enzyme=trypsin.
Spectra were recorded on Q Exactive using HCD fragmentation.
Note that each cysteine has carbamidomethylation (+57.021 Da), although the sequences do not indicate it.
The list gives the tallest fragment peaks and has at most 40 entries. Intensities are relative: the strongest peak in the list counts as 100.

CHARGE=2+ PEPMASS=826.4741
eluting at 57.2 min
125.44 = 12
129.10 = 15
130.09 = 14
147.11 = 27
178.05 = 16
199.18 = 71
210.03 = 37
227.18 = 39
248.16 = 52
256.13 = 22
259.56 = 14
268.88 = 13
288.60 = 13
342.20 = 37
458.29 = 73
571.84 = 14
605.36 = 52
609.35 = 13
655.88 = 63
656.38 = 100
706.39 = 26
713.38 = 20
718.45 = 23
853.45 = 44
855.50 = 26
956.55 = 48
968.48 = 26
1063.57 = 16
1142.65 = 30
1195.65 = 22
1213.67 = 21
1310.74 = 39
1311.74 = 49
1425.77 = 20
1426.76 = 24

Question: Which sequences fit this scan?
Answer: LLDPASVTHLFPLTK
Reliability: very strong, 99%
Other candidates: none in contention

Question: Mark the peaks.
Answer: y12++ isotope at 656.38, y4 at 458.29, a2 at 199.18, y12++ at 655.88, y5 at 605.36, y2 at 248.16, y12 isotope at 1311.74, y8 at 956.55, b2 at 227.18, y12 at 1310.74, b3 at 342.20, y10 at 1142.65, y1 at 147.11, y7 at 855.50, y13 isotope at 1426.76, y6 at 718.45, int(PAS) at 256.13, y11 at 1213.67, y13++ at 713.38, y13 at 1425.77, y1-H2O at 129.10, y10++ at 571.84, y1-NH3 at 130.09